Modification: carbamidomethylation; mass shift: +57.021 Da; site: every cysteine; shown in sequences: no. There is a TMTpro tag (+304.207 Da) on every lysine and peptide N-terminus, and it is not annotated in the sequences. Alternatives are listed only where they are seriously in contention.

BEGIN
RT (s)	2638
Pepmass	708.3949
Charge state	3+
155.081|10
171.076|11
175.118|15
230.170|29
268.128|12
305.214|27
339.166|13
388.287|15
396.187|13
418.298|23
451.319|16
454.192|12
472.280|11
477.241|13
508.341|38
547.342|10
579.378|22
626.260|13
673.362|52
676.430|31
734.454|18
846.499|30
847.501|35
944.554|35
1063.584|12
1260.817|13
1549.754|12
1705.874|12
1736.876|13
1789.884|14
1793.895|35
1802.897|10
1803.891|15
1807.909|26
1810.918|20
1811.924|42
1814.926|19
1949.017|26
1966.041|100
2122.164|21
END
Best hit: LENNENKPVTNSR
Confidence: high
Not ruled out: nothing close
Modified residues: only the fixed ones
Calculated monoisotopic mass: 2122.1628 Da
Precursor mass error: +0.0 ppm
Backbone bonds with an ion: 5 of 12
Protein match: YTH domain-containing family protein 2 (Ythdf2, Q91YT7)
Residues: 515-527
Measured neutral mass: 2122.163 Da
Order not fixed by the main ion series: N3-K7, P8-V9, T10-S12
Fragment assignments:
* 175.118 = y1
* 305.214 = tag ion
* 418.298 = b1
* 477.241 = y4
* 547.342 = b2
* 673.362 = y6
* 1705.874 = y12

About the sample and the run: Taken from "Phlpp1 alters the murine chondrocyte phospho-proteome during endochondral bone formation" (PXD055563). This one is from Mus musculus. The peptides result from digestion with trypsin. Mass spectrometer used: Orbitrap Fusion Lumos.